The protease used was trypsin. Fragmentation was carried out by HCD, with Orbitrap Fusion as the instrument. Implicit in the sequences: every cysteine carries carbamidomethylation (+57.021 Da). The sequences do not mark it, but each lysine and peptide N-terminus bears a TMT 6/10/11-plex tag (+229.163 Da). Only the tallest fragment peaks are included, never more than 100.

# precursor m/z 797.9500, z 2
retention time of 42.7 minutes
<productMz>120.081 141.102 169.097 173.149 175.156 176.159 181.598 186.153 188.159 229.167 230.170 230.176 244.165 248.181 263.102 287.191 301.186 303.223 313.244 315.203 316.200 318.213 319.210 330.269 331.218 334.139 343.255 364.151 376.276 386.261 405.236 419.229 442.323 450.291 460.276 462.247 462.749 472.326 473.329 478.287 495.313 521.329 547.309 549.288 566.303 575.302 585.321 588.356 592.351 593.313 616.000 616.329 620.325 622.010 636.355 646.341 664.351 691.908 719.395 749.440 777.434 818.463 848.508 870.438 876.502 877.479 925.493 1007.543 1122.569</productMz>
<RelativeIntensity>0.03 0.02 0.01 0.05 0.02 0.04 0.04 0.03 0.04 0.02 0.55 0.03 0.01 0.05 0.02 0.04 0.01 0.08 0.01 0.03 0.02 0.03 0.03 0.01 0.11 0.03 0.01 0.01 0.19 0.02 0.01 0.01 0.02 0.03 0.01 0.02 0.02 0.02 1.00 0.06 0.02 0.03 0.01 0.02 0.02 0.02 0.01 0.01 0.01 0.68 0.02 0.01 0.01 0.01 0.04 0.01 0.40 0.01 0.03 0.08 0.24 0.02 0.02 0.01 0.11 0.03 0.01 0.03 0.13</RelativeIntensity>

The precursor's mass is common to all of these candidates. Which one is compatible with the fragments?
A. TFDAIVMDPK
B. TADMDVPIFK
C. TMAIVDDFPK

Selected: A, TFDAIVMDPK. Looking at matched b and y ions, we get 13 for A, 2 for B and 4 for C.

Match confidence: high
Marked peaks: 376.28 = y1 | 473.33 = y2 | 588.36 = y3 | 719.40 = y4 | 818.46 = y5 | 331.22 = b1 | 478.29 = b2 | 593.31 = b3 | 664.35 = b4 | 777.43 = b5 | 876.50 = b6 | 1007.54 = b7 | 1122.57 = b8 | 460.28 = b2-H2O | 575.30 = b3-H2O | 646.34 = b4-H2O | 303.22 = a1 | 450.29 = a2 | 636.36 = a4 | 749.44 = a5 | 848.51 = a6 | 263.10 = int. FD | 334.14 = int. FDA | 120.08 = imm(F) | 230.17 = cleaved tag